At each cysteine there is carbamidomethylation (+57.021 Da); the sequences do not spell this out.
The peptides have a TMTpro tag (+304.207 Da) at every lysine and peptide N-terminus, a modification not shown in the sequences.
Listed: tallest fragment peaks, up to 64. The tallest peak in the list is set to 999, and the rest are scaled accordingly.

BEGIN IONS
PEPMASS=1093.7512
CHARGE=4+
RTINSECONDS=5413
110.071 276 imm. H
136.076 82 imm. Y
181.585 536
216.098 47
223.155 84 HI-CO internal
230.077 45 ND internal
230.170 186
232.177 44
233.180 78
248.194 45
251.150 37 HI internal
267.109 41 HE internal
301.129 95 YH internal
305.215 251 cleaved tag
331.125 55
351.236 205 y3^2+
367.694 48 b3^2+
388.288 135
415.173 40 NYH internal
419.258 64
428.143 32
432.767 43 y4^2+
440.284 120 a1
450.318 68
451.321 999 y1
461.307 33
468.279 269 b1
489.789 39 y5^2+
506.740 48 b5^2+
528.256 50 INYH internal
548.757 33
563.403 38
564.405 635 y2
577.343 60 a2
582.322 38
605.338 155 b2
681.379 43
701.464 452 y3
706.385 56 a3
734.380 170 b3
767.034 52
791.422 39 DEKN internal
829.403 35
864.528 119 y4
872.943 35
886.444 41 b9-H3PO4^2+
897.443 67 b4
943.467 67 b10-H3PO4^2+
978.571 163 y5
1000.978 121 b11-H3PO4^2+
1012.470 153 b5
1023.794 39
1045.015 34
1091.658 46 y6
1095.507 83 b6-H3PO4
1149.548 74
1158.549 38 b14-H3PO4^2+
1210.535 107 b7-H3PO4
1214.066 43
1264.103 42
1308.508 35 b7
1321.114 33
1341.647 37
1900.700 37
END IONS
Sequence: YHEYDT[+79.9663]DEKNDLSDEVDNT[+79.9663]NDINYHIK
Est. probability: 75%
Lower-ranked matches: YHEYDT[+79.9663]DEKNDLS[+79.9663]DEVDNTNDINYHIK [25%]
Same sequence; the site is what is uncertain.
Protein match: GRAM domain-containing protein (PF3D7_0803600.1, A0A146M1U1) | Residues: 1184-1210 | Organism: Plasmodium falciparum

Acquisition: Sample source (organism): Plasmodium falciparum 3D7. Conditions of this sample: strain: 3D7; material: schizonts; treatment: compound 2 for 2 h then washout for 15 min; extract: phosphopeptides (SMOAC TiO2 and Fe-NTA), high pH reversed-phase fraction; tmt mix: PKG-GFP control, pkg T695A and pkg T695E lines (rapamycin treated), 3 biological x 2 technical replicates; fraction: 4. Digestion enzyme: trypsin. Instrument and fragmentation method: Orbitrap Eclipse, HCD.